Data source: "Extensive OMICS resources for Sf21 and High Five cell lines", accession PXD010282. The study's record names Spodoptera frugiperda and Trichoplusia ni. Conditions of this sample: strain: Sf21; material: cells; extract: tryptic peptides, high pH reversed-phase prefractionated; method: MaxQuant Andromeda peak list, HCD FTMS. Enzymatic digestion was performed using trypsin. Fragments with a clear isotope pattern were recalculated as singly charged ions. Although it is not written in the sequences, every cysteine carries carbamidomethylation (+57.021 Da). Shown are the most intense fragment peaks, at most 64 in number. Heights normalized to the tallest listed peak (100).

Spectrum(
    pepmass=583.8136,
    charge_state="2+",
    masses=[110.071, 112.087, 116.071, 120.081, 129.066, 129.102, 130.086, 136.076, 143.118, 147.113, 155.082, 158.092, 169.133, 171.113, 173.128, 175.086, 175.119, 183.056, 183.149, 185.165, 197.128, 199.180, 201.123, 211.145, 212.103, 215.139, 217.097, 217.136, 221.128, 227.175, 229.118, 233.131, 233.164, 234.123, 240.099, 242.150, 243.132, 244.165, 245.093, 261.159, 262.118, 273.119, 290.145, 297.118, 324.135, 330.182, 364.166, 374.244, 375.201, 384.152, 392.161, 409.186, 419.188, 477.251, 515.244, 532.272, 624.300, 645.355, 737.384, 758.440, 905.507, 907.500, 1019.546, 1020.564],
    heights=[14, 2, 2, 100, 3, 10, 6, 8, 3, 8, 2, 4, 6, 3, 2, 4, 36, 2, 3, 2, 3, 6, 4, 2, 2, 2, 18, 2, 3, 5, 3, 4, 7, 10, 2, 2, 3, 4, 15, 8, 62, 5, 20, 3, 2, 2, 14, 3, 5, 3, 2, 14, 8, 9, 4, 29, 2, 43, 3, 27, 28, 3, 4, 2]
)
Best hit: FNFLILEDR
Conf.: probable, 85%
Other possibilities: FNFLLLEDR [unlikely, 10%]
The I/L forms fit the peaks equally well.
Mods: none
Theoretical neutral mass: 1165.6132 Da
Precursor mass error: -0.4 ppm
Intensity explained: 72%
Bonds covered: 8 of 8
Observed mass: 1165.613 Da
Residues the ladder does not order: none
Ion assignments (first sequence): 120.081 [imm(F)], 262.118 [b2+], 645.355 [y5+], 175.119 [y1+], 532.272 [y4+], 905.507 [y7+], 758.440 [y6+], 290.145 [y2+], 245.093 [b2-NH3+], 409.186 [b3+], 234.123 [a2+], 261.159 [internal-FL], 419.188 [y3+], 233.164 [internal-FL-CO], 199.180 [internal-LI-CO], 227.175 [internal-LI], 273.119 [y2-NH3+], 375.201 [internal-NFL], 158.092 [y1-NH3+], 1019.546 [y8+], 515.244 [y4-NH3+], 243.132 [internal-LE], 374.244 [internal-FLI], 215.139 [internal-LE-CO], 392.161 [b3-NH3+], 112.087 [imm(R-NH3)]